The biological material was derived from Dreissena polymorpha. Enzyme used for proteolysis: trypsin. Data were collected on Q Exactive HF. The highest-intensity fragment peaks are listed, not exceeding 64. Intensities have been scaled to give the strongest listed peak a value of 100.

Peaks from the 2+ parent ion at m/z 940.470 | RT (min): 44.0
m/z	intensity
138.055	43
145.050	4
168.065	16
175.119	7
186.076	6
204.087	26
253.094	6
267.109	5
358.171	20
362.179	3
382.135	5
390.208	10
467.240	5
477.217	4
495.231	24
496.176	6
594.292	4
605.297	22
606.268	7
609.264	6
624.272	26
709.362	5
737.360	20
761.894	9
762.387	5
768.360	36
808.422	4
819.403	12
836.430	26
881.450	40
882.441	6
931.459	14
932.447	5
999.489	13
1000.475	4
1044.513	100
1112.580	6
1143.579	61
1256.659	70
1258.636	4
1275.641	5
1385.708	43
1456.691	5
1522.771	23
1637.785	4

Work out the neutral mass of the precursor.
Subtract 1.00728 from the m/z and multiply the result by 2: 1878.925 Da.

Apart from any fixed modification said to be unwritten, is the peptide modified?
None to report.

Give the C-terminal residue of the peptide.
It is arginine (R).

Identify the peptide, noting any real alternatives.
{"KNDHELVYLYSQGTGR": "confident, 98%"}

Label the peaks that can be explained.
175.119 [y1] | 253.094 [DH internal] | 267.109 [HE internal] | 358.171 [b3] | 382.135 [DHE internal] | 390.208 [y4] | 467.240 [a4] | 477.217 [b4-18] | 495.231 [b4] | 496.176 [NDHE internal] | 605.297 [y6] | 606.268 [b5-18] | 624.272 [b5] | 709.362 [a6] | 737.360 [b6] | 761.894 [y13^2+] | 768.360 [y7] | 819.403 [y14^2+] | 836.430 [b7] | 881.450 [y8] | 931.459 [precursor-18^2+] | 999.489 [b8] | 1044.513 [y9] | 1112.580 [b9] | 1143.579 [y10] | 1256.659 [y11] | 1275.641 [b10] | 1385.708 [y12] | 1522.771 [y13] | 1637.785 [y14]

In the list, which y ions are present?
y1, y4, y6, y7, y8, y9, y10, y11, y12, y13 and y14.

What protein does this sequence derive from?
C1q domain-containing protein (DPMN_104995, A0A9D4K0J0), residues 167 to 182.